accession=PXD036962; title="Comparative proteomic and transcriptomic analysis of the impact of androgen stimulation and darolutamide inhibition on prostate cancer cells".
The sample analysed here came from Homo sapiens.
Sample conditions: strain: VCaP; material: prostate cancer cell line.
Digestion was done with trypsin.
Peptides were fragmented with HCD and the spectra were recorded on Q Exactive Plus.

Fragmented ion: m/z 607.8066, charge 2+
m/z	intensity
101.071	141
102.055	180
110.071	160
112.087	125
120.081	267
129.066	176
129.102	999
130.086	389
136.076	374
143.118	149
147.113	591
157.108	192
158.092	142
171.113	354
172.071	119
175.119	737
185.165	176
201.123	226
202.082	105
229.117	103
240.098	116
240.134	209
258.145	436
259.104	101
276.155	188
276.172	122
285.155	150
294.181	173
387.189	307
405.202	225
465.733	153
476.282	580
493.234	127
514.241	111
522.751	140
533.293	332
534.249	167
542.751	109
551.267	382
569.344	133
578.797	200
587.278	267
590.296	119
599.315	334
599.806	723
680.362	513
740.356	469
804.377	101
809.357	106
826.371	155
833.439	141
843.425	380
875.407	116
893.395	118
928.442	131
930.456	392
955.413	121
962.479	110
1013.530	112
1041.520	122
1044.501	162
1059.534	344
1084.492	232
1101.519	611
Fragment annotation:
102.055	E immonium
120.081	F immonium
129.102	y1-H2O
130.086	y1-NH3
136.076	Y immonium
143.118	a2
147.113	y1
171.113	b2
172.071	int GN
202.082	int NS
258.145	y2-H2O
259.104	int GNS
276.155	y2
276.172	int FK
285.155	b3
387.189	y3-H2O
405.202	y3
465.733	y7++
514.241	y8-NH3++
522.751	y8++
533.293	y4
542.751	y9-NH3++
551.267	y9++
680.362	y5
843.425	y6
930.456	y7
1044.501	y8
1084.492	y9-NH3
1101.519	y9
Putative peptide: IGNSYFKEEK
Confidence: 99%
Elemental formula: C55H83N13O18 | Calculated mass: 1213.5979 Da | Share of listed intensity explained: 53% | Protein match: Stress-induced-phosphoprotein 1 (STIP1, P31948)